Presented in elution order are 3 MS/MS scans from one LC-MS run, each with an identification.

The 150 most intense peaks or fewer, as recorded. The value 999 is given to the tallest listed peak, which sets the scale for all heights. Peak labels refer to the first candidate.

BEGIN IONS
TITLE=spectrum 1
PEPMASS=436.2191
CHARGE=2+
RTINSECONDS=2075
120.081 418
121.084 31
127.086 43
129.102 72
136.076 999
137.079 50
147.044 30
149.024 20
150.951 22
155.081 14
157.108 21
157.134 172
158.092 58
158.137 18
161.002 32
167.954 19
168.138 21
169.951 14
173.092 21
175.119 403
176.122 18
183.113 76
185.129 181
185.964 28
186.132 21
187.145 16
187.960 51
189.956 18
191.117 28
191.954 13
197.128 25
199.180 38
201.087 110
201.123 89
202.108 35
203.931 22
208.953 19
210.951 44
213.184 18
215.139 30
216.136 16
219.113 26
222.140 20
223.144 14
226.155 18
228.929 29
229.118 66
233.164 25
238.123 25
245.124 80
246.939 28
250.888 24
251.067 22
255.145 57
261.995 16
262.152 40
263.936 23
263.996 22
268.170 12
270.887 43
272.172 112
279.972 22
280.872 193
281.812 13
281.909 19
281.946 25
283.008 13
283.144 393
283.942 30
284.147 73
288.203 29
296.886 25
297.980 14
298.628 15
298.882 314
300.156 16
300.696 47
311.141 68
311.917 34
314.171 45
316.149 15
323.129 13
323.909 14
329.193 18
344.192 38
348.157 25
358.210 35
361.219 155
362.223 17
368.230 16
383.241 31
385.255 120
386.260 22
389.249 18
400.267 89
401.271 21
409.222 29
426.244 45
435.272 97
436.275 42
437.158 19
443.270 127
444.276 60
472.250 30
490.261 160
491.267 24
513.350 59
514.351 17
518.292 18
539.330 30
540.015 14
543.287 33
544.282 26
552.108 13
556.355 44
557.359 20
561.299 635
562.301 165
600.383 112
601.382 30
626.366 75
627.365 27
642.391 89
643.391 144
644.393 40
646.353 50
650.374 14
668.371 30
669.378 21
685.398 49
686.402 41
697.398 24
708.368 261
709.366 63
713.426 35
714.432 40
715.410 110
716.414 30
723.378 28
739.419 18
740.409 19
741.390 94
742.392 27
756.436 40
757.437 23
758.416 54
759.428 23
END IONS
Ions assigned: y1 +R = 175.119, y2 +S = 262.152, y3 +V = 361.219, y4 +E = 490.261, y5 +A = 561.299, y6 +F = 708.368, b2 +YF = 311.141, y1-H2O = 157.108, y1-NH3 = 158.092, y2-NH3 = 245.124, y3-NH3 = 344.192, y4-H2O = 472.250, y5-H2O = 543.287, a2 = 283.144, int(AE-CO) = 173.092, int(FA-CO) = 191.117, int(AE) = 201.087, int(EV-CO) = 201.123, int(FA) = 219.113, int(EV) = 229.118, int(AEV) = 300.156, int(EVS) = 316.149, int(FAE) = 348.157, imm F = 120.081, imm Y = 136.076, imm F isotope = 121.084, imm Y isotope = 137.079, y1 isotope = 176.122, a2 isotope = 284.147, y3 isotope = 362.223, y4 isotope = 491.267, y5 isotope = 562.301, y6 isotope = 709.366
First choice: YFAEVSR
Confidence: 99%
Monoisotopic mass: 870.4236 Da
Cleavages seen: 6 of 6
Species: Salpingoeca rosetta

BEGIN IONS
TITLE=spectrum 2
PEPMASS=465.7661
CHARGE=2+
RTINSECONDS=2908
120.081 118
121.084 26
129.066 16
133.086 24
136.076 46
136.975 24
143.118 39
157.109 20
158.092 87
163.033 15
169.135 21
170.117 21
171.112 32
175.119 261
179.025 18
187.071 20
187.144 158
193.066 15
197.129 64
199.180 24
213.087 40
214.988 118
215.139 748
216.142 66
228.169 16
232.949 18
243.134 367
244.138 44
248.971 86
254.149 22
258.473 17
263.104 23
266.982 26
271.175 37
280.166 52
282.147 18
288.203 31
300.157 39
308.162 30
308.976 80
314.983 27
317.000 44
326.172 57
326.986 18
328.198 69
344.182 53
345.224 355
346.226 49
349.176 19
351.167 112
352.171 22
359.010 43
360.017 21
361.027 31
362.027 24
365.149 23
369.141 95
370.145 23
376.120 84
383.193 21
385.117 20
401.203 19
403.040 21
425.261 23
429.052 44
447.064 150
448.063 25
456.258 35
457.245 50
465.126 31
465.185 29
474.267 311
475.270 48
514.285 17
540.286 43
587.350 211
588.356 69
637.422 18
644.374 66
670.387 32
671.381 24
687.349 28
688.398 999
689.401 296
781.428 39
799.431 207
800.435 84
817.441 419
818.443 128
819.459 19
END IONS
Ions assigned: y1 +R = 175.119, y2 +L = 288.203, y3 +G = 345.224, y4 +E = 474.267, y5 +L = 587.350, y6 +T = 688.398, y7 +E = 817.441, b2 +IE = 243.134, b3 +T = 344.182, y1-H2O = 157.109, y1-NH3 = 158.092, y2-NH3 = 271.175, y3-NH3 = 328.198, y4-H2O = 456.258, y6-H2O = 670.387, y7-H2O = 799.431, b3-H2O = 326.172, a2 = 215.139, int(GL-CO) = 143.118, int(GL) = 171.112, int(EG) = 187.071, int(LEG-H2O) = 282.147, int(LEG) = 300.157, int(TLEG) = 401.203, a2 isotope = 216.142, b2 isotope = 244.138, y3 isotope = 346.226, y4 isotope = 475.270, y5 isotope = 588.356, y6 isotope = 689.401, y7-H2O isotope = 800.435, y7 isotope = 818.443
First choice: IETLEGLR
Confidence: 99%
Monoisotopic mass: 929.5182 Da
Cleavages seen: 7 of 7
Species: Salpingoeca rosetta

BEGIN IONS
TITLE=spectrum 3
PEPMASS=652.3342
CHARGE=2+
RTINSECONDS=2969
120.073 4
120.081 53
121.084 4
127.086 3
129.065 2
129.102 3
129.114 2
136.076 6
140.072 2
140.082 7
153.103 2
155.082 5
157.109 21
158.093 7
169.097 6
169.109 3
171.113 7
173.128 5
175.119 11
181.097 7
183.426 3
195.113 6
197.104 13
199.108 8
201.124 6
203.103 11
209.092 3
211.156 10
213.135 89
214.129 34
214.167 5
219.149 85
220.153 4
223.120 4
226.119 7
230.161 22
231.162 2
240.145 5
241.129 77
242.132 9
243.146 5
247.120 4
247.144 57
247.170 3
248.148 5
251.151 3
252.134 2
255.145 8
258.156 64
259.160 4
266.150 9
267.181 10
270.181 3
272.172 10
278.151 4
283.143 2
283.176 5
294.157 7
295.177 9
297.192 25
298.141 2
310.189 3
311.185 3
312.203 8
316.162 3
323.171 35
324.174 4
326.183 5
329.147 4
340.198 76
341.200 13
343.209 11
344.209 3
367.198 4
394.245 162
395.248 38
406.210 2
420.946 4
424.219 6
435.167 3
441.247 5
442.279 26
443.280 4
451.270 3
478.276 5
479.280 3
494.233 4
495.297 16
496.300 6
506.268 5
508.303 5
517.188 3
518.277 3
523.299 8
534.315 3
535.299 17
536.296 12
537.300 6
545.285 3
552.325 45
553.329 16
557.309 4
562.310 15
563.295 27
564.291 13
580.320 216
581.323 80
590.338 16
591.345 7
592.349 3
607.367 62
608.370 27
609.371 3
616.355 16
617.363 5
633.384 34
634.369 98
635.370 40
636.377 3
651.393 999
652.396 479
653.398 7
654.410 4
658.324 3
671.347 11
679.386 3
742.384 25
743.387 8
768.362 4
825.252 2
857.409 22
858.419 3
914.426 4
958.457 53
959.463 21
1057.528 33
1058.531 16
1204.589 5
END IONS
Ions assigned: y1 +R = 175.119, y2 +P = 272.172, y3 +A = 343.209, y4 +V = 442.279, y5 +D = 557.309, y6 +N = 671.347, y7 +A = 742.384, y8 +D = 857.409, y9 +T = 958.457, y10 +V = 1057.528, y11 +F = 1204.589, b2 +VF = 247.144, y1-H2O = 157.109, y1-NH3 = 158.093, y2-NH3 = 255.145, y3-NH3 = 326.183, a2 = 219.149, int(NDV) = 329.147, imm F = 120.081, imm R = 129.114, imm F isotope = 121.084, a2 isotope = 220.153, b2 isotope = 248.148, y3 isotope = 344.209, y4 isotope = 443.280, y7 isotope = 743.387, y8 isotope = 858.419, y9 isotope = 959.463, y10 isotope = 1058.531
First choice: VFVTDANDVAPR
Confidence: 99%
Monoisotopic mass: 1302.6568 Da
Cleavages seen: 11 of 11
Species: Salpingoeca rosetta

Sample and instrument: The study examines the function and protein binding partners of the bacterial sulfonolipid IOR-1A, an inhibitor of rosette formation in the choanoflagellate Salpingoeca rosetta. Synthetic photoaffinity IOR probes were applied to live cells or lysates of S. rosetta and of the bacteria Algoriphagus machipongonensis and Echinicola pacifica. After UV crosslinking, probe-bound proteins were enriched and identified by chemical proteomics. Proteolysis was carried out with trypsin.